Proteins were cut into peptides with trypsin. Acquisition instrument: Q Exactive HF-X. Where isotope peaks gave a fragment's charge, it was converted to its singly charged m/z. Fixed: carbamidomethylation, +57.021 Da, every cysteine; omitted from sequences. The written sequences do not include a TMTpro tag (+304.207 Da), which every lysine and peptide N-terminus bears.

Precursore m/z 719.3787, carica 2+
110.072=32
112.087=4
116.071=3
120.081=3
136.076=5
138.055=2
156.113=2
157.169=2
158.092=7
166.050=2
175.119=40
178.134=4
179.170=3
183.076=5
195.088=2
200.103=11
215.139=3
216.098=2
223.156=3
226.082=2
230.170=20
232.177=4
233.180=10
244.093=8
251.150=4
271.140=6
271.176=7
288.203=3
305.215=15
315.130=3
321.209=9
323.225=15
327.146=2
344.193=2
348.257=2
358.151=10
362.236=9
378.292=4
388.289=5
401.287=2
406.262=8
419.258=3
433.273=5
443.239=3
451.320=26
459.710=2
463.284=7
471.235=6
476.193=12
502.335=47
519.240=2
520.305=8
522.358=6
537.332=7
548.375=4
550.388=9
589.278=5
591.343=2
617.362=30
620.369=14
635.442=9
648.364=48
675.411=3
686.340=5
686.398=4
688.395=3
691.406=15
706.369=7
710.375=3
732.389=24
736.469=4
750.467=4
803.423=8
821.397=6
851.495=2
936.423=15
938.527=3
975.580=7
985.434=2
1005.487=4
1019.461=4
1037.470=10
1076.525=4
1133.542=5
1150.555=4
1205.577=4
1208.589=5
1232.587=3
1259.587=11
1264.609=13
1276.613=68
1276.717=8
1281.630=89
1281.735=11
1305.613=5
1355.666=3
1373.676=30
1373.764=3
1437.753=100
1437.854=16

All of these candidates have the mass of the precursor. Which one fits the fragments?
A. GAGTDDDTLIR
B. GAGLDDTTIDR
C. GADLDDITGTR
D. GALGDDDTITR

A
Ion types: b and y; matched: 16 for A, 5 for B, 5 for C and 5 for D.

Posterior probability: 99%
Marked peaks: imm(R-NH3) 112.087 | y(1)-NH3 158.092 | y(1) 175.119 | y(2)-NH3 271.176 | y(2) 288.203 | tag ion 305.215 | b(1) 362.236 | y(3) 401.287 | b(2) 433.273 | y(4) 502.335 | b(4) 591.343 | y(5) 617.362 | b(5) 706.369 | p-H2O++ 710.375 | y(6) 732.389 | b(6) 821.397 | b(7) 936.423 | y(9) 1005.487 | b(8)-H2O 1019.461 | b(8) 1037.470 | y(10) 1076.525 | b(9) 1150.555 | p 1437.753